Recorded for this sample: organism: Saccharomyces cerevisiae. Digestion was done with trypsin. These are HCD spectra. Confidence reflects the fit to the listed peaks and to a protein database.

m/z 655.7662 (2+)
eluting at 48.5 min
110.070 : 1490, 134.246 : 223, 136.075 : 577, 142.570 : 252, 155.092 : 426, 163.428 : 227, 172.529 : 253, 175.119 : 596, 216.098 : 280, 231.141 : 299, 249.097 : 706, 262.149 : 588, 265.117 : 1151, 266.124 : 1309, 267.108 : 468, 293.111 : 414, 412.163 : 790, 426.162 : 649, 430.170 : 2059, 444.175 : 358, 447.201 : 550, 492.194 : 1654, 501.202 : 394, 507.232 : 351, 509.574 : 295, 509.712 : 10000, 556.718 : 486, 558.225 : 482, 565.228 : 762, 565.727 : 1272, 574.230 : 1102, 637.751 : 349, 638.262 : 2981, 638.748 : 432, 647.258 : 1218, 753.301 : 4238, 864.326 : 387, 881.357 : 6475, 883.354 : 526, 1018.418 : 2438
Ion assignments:
110.070 → immonium H
136.075 → immonium Y
175.119 → y1
249.097 → int(EH-H2O)
262.149 → y2
265.117 → a2
266.124 → int(HQ)
267.108 → int(EH)
293.111 → b2
412.163 → b3-H2O
430.170 → b3
501.202 → y8-NH3^2
507.232 → y4
509.712 → y8^2
558.225 → b4
565.228 → y9-H2O^2
565.727 → y9-NH3^2
574.230 → y9^2
638.262 → y5
647.258 → parent-NH3^2
753.301 → y6
864.326 → y7-NH3
881.357 → y7
1018.418 → y8
Matches:
1. YEHQDMNMSR (prob. 99%)
PTMs: none
Precursor error: -0.1 ppm
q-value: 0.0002
Order taken from the database: N7-M8